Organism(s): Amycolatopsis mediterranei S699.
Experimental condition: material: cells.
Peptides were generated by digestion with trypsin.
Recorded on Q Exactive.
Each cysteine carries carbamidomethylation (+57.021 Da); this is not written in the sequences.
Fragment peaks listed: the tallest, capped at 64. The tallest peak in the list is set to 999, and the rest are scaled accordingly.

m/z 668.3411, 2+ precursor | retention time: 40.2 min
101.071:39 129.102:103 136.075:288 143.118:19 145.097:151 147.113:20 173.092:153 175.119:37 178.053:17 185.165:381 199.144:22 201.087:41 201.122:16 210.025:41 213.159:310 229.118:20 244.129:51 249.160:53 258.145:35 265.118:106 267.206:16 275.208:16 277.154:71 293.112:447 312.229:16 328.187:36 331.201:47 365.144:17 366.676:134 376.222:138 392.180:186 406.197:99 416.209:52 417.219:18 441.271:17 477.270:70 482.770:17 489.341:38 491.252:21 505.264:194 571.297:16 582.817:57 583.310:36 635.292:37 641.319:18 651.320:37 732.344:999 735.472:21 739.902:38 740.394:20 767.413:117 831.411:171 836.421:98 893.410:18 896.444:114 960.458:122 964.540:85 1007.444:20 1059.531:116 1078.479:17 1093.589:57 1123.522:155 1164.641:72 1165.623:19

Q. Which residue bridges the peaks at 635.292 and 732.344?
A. With a residue mass of 97.053, proline (P) matches the gap of 97.052.

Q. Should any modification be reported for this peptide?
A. Yes, the peptide is modified: oxidation on M8.

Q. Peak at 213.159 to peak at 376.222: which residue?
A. The step is 163.063; tyrosine (Y) has residue mass 163.063 and matches it.

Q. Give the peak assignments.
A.
175.12: y1+ +R
417.22: y4+ +QGG
635.29: y6+ +AM(ox)
732.34: y7+ +P
366.68: y7++
831.41: y8+ +V
416.21: y8++
960.46: y9+ +E
1123.52: y10+ +Y
213.16: b2+ +VL
376.22: b3+ +Y
505.26: b4+ +E
571.30: y6-CH4SO+
767.41: y8-CH4SO+
185.17: a2+
477.27: a4+
201.12: int(EV-CO)
229.12: int(EV)
249.16: int(LY-CO)
265.12: int(YE-CO)
277.15: int(LY)
293.11: int(YE)
392.18: int(YEV)
406.20: int(LYE)
101.07: imm(Q)
136.08: imm(Y)

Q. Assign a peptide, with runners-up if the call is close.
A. {"VLYEVPAM(ox)QGGR": "very high"}